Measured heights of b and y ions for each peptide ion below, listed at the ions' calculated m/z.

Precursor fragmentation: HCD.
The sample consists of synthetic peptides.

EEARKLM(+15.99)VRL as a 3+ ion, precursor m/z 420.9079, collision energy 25
  '132.102' '14' "y1"
  '324.199' '7' "y5²⁺"
  '387.271' '14' "y3"
  '501.816' '100' "y8²⁺"
  '534.307' '29' "y4"
  '566.337' '50' "y9²⁺"
  '614.326' '14' "b5"

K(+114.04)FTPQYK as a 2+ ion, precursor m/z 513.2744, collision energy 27
  '147.113' '27' "y1"
  '310.176' '33' "y2"
  '358.690' '2' "b5²⁺"
  '390.214' '38' "b2"
  '438.235' '7' "y3"
  '491.261' '67' "b3"
  '535.287' '95' "y4"
  '588.314' '1' "b4"
  '636.335' '100' "y5"
  '716.373' '16' "b5"
  '783.404' '34' "y6"
  '879.436' '12' "b6"

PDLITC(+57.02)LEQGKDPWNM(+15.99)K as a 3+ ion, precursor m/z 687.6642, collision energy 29
  '147.113' '10' "y1"
  '213.087' '100' "b2"
  '294.148' '12' "y2"
  '326.171' '88' "b3"
  '346.165' '1' "y5²⁺"
  '408.191' '11' "y3"
  '439.255' '17' "b4"
  '467.726' '2' "y7²⁺"
  '496.237' '3' "y8²⁺"
  '540.303' '5' "b5"
  '560.266' '4' "y9²⁺"
  '594.270' '4' "y4"
  '624.788' '3' "y10²⁺"
  '628.321' '9' "b11²⁺"
  '681.330' '8' "y11²⁺"
  '685.835' '16' "b12²⁺"
  '691.323' '79' "y5"
  '700.333' '9' "b6"
  '761.345' '16' "y12²⁺"
  '806.350' '14' "y6"
  '811.869' '67' "y13²⁺"
  '813.417' '6' "b7"
  '827.401' '2' "b14²⁺"
  '868.411' '30' "y14²⁺"
  '924.953' '26' "y15²⁺"
  '934.445' '5' "y7"
  '942.460' '7' "b8"
  '982.466' '28' "y16²⁺"
  '991.467' '13' "y8"
  '1070.519' '1' "b9"
  '1119.525' '6' "y9"
  '1248.568' '7' "y10"
  '1361.652' '3' "y11"
  '1370.662' '2' "b12"

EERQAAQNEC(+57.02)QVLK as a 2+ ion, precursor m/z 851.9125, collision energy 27
  '147.113' '38' "y1"
  '260.197' '70' "y2"
  '359.265' '19' "y3"
  '415.194' '9' "b3"
  '487.324' '9' "y4"
  '528.739' '9' "b9²⁺"
  '543.252' '14' "b4"
  '608.754' '24' "b10²⁺"
  '614.289' '15' "b5"
  '647.354' '26' "y5"
  '672.784' '78' "b11²⁺"
  '685.326' '18' "b6"
  '722.318' '85' "b12²⁺"
  '722.870' '44' "y12²⁺"
  '776.397' '9' "y6"
  '778.860' '24' "b13²⁺"
  '787.391' '100' "y13²⁺"
  '813.385' '28' "b7"
  '890.440' '13' "y7"
  '927.428' '15' "b8"
  '1056.470' '37' "b9"
  '1089.536' '12' "y9"
  '1160.573' '9' "y10"
  '1216.501' '22' "b10"
  '1288.631' '10' "y11"
  '1344.560' '30' "b11"
  '1443.628' '62' "b12"
  '1556.712' '41' "b13"

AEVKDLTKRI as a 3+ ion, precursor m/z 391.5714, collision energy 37
  '132.102' '3' "y1"
  '201.087' '26' "b2"
  '259.176' '5' "y4²⁺"
  '288.203' '16' "y2"
  '300.155' '1' "b3"
  '315.719' '5' "y5²⁺"
  '373.232' '5' "y6²⁺"
  '416.298' '35' "y3"
  '437.279' '23' "y7²⁺"
  '486.814' '4' "y8²⁺"
  '517.346' '86' "y4"
  '543.277' '5' "b5"
  '630.430' '60' "y5"
  '745.457' '100' "y6"
  '873.552' '21' "y7"

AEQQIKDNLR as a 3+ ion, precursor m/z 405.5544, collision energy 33
  '175.119' '34' "y1"
  '201.087' '31' "b2"
  '288.203' '12' "y2"
  '323.188' '23' "y5²⁺"
  '329.146' '4' "b3"
  '379.730' '12' "y6²⁺"
  '402.246' '61' "y3"
  '443.759' '5' "y7²⁺"
  '457.204' '1' "b4"
  '507.788' '9' "y8²⁺"
  '517.273' '93' "y4"
  '572.309' '16' "y9²⁺"
  '645.368' '100' "y5"
  '758.452' '59' "y6"
  '886.510' '15' "y7"

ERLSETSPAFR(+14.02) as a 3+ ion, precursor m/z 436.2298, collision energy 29
  '189.135' '12' "y1"
  '252.650' '57' "y4²⁺"
  '286.151' '3' "b2"
  '296.166' '4' "y5²⁺"
  '308.158' '2' "b5²⁺"
  '336.203' '13' "y2"
  '358.682' '2' "b6²⁺"
  '399.235' '3' "b3"
  '407.240' '32' "y3"
  '486.267' '10' "b4"
  '504.293' '100' "y4"
  '591.325' '14' "y5"
  '615.310' '28' "b5"
  '692.373' '3' "y6"
  '716.357' '17' "b6"
  '803.389' '12' "b7"

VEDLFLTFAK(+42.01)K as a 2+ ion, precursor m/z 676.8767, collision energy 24
  '147.113' '17' "y1"
  '229.118' '53' "b2"
  '317.218' '9' "y2"
  '344.145' '71' "b3"
  '388.255' '16' "y3"
  '457.229' '21' "b4"
  '535.324' '33' "y4"
  '604.298' '24' "b5"
  '636.372' '72' "y5"
  '717.382' '8' "b6"
  '749.456' '100' "y6"
  '896.524' '90' "y7"
  '1009.608' '21' "y8"
  '1124.635' '94' "y9"
  '1206.641' '5' "b10"
  '1253.678' '9' "y10"

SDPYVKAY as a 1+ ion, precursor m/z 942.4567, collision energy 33
  '182.081' '5' "y1"
  '253.118' '5' "y2"
  '300.119' '65' "b3"
  '381.213' '100' "y3"
  '463.182' '94' "b4"
  '480.282' '20' "y4"
  '562.251' '68' "b5"
  '740.398' '43' "y6"
  '761.383' '36' "b7"